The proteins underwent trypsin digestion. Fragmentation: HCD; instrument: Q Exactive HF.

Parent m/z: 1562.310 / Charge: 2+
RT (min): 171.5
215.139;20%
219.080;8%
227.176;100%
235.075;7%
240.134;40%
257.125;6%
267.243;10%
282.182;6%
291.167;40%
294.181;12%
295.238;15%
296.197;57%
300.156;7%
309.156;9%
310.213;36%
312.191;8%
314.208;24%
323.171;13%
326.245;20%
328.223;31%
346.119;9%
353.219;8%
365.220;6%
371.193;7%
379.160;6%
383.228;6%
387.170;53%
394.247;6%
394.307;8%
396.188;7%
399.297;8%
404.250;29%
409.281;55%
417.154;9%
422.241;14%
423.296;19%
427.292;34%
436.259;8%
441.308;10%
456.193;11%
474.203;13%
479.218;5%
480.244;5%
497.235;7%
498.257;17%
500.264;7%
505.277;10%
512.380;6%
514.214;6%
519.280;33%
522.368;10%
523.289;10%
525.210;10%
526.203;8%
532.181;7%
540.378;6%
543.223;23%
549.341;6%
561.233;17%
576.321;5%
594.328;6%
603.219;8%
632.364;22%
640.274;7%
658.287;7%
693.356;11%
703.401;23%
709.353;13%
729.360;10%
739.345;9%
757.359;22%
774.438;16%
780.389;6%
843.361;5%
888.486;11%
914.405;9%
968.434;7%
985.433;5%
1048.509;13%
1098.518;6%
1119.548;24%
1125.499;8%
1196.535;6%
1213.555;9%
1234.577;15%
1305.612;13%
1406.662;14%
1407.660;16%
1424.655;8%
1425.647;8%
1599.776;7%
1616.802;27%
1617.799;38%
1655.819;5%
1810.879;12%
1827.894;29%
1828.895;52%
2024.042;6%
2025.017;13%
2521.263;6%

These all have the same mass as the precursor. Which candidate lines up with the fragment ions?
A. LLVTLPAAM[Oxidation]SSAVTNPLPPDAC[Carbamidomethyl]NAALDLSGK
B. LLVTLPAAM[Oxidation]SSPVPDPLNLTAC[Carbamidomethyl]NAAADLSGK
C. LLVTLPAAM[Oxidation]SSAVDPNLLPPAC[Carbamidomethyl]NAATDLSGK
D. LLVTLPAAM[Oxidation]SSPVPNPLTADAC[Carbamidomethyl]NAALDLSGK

Option D: LLVTLPAAM[Oxidation]SSPVPNPLTADAC[Carbamidomethyl]NAALDLSGK.

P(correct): 99%
Explained peaks: 227.176 b2, 240.134 int PAA, 257.125 int NAA, 282.182 int LPA, 291.167 y3, 294.181 int PVP, 296.197 int LVT-H2O, 300.156 int ALD, 309.156 int PNP, 312.191 int TLP, 314.208 int LVT, 326.245 b3, 346.119 int AC[Carbamidomethyl]N, 353.219 int LPAA, 371.193 int SSPV, 383.228 int TLPA, 387.170 int PAAM[Oxidation], 399.297 a4, 404.250 y4, 409.281 b4-H2O, 417.154 int AC[Carbamidomethyl]NA, 422.241 int PNPL, 427.292 b4, 474.203 int PAAM[Oxidation]S, 498.257 int PLTAD, 505.277 int PVPNP, 512.380 a5, 519.280 y5, 522.368 b5-H2O, 523.289 int PNPLT, 540.378 b5, 561.233 int PAAM[Oxidation]SS, 594.328 int PNPLTA, 632.364 y6, 703.401 y7, 774.438 y8, 888.486 y9, 1048.509 y10, 1119.548 y11, 1234.577 y12, 1305.612 y13, 1406.662 y14, 1407.660 y14 isotope, 1599.776 y16-NH3, 1616.802 y16, 1617.799 y16 isotope, 1810.879 y18-NH3, 1827.894 y18, 1828.895 y18 isotope